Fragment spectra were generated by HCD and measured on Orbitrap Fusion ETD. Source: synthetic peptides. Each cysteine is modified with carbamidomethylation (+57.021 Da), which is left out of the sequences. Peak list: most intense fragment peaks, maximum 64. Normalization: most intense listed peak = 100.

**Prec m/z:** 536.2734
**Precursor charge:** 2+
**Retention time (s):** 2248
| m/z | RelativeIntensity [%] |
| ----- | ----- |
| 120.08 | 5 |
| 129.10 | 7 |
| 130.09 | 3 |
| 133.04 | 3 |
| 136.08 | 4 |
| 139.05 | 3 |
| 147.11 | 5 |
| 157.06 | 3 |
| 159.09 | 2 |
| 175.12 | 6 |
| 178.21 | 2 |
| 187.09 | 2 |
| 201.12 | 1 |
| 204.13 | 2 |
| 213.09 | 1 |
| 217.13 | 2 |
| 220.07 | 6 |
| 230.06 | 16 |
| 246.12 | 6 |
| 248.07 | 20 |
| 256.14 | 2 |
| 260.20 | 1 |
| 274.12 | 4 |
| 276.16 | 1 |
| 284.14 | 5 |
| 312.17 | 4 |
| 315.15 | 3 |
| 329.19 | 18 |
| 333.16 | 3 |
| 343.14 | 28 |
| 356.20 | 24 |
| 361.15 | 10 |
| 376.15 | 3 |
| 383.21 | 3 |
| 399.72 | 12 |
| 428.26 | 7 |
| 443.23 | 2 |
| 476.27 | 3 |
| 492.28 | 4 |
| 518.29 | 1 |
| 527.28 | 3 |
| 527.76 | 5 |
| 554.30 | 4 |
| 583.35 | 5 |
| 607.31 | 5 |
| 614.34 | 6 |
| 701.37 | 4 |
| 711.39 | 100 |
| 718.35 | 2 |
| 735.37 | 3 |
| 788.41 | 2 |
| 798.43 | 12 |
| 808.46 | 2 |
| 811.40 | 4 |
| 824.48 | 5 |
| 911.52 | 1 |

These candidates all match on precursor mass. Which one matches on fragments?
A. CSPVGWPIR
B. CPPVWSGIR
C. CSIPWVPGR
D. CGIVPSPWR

CSIPWVPGR, option C.

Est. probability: 99%
Matched peaks: a1 (133.04) | Imm-W (159.09) | y1 (175.12) | internal SI (201.12) | a2 (220.07) | b2-H2O (230.06) | b2 (248.07) | internal PW-CO (256.14) | internal PW (284.14) | y3 (329.19) | a3 (333.16) | b3-H2O (343.14) | y6^2+ (356.20) | b3 (361.15) | internal PWV (383.21) | y4 (428.26) | p-NH3^2+ (527.76) | y5 (614.34) | y6 (711.39) | y7 (824.48)